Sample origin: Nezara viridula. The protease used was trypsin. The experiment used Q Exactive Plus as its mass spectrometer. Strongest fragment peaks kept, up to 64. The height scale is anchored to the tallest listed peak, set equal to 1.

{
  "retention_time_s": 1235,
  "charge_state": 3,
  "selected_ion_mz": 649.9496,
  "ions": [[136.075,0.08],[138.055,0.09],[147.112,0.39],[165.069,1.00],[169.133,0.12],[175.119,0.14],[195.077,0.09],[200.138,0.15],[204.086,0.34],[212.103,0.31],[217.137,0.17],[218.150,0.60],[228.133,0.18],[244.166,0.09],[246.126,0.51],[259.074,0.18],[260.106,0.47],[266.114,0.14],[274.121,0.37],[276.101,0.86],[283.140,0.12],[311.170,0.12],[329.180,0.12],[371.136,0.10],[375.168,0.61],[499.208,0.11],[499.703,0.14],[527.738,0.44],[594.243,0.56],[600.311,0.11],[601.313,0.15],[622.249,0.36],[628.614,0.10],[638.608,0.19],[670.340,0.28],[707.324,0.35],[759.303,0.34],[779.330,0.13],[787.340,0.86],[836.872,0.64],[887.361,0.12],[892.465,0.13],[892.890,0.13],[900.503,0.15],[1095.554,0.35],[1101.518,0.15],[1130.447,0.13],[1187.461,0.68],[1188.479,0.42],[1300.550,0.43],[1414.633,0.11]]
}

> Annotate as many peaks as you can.
147.112 (y1) | 200.138 (y2-H2O) | 212.103 (b2-CH4SO) | 218.150 (y2) | 228.133 (int QV) | 246.126 (int C[Carbamidomethyl]I-CO) | 259.074 (b2-NH3) | 260.106 (int VC[Carbamidomethyl]) | 274.121 (int C[Carbamidomethyl]I) | 276.101 (b2) | 311.170 (b3-CH4SO) | 329.180 (y3-H2O) | 375.168 (b3) | 499.208 (y8-H2O++) | 499.703 (y8-NH3++) | 594.243 (y10++) | 622.249 (y5) | 628.614 (precursor-CH4SO+++) | 707.324 (y12++) | 759.303 (y6) | 787.340 (y13++) | 836.872 (y14++) | 887.361 (y7) | 1130.447 (y9) | 1187.461 (y10) | 1300.550 (y11)

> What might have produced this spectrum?
M[Oxidation]QVC[Carbamidomethyl]ILGDQQHC[Carbamidomethyl]DEAK (99%)